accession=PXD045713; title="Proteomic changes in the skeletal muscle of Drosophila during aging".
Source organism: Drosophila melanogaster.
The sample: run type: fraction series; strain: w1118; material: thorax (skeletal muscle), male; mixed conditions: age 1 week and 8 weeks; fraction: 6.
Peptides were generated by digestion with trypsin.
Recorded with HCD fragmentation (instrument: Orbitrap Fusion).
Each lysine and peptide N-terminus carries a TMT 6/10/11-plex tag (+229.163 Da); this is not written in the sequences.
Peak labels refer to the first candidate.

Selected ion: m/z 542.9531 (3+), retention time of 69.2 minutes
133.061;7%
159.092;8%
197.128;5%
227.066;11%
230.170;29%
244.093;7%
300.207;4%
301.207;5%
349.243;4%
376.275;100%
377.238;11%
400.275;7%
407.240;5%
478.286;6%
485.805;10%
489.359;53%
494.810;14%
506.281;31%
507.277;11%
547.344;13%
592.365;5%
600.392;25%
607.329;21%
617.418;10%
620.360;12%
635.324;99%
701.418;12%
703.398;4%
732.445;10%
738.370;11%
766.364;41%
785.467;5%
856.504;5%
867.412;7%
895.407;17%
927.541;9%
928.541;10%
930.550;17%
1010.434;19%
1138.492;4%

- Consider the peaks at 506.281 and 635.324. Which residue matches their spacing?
  The step is 129.043; glutamate (E) has residue mass 129.043 and matches it.

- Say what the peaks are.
  tag ion at 230.170 | internal DQ at 244.093 | a1 at 349.243 | y1 at 376.275 | b1 at 377.238 | a2 at 478.286 | y2 at 489.359 | b2 at 506.281 | y3-NH3 at 600.392 | a3 at 607.329 | y3 at 617.418 | b3 at 635.324 | y4 at 732.445 | a4 at 738.370 | b4 at 766.364 | a5 at 867.412 | b5 at 895.407 | b6 at 1010.434 | b7 at 1138.492

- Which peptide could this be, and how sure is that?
  #1 FEEMEDQLK, secure